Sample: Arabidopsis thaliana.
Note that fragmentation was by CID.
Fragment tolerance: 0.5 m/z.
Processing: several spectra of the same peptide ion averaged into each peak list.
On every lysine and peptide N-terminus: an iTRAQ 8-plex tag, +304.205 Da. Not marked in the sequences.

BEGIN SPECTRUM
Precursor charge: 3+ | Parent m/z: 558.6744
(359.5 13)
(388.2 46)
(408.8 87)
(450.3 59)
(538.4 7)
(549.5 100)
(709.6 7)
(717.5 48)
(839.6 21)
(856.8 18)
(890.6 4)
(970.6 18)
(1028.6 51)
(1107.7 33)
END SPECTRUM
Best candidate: FYEILGVPK, probability 90%
Modified residues: only the fixed ones | Matched intensity: 8% | Backbone bonds with an ion: 1 of 8
Identified fragments: 839.6 [b4-H2O]; 970.6 [b5]